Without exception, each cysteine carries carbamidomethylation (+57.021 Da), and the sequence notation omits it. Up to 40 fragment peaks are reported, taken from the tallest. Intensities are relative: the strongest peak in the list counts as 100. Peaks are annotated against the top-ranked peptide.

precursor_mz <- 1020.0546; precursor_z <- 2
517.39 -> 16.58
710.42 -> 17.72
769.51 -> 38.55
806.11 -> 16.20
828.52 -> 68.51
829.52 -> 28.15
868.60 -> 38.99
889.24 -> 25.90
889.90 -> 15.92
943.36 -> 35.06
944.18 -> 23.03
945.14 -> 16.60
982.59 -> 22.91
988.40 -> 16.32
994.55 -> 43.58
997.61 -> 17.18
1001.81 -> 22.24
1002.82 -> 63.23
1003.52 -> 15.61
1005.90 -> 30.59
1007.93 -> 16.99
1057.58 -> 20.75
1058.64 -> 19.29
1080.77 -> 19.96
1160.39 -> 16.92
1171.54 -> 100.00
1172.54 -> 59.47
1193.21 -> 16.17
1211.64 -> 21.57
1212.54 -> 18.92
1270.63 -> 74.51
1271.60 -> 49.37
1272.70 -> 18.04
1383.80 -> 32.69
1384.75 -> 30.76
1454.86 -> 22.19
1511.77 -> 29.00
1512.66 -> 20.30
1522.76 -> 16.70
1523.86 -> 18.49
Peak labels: y5 (517.39); b8 (769.51); y16++ (806.11); y8 (828.52); y8 iso1 (829.52); b9 (868.60); y9 (943.36); y9 iso1 (944.18); b10 (982.59); y10 (1057.58); y11 (1171.54); y11 iso1 (1172.54); b12 (1211.64); b12 iso1 (1212.54); y12 (1270.63); y12 iso1 (1271.60); y13 (1383.80); y13 iso1 (1384.75); y14 (1454.86); y15 (1511.77); y15 iso1 (1512.66); b15 (1522.76); b15 iso1 (1523.86)
Interpretation: LVTDVGALVNNDPDVGSLLK (confidence 0.99)
Modifications: none | Formula: C89H151N23O31 | Precursor mass error: +0.0 ppm | Share of listed intensity explained: 67% | Bonds covered: 10 of 19 | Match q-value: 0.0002 | Precursor neutral mass: 2038.095 Da | Stretches of unproven order: L1-D4, P13-V15, G16-K20

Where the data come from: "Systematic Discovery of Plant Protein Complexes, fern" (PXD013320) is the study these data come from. The sample comes from Ceratopteris richardii. Sample conditions: run type: fraction series; material: frond extract; extract: native extract, size exclusion chromatography. The digesting enzyme was trypsin. The spectra were recorded on Orbitrap Fusion. Fragments were measured at unit resolution, so match them within 0.5 m/z.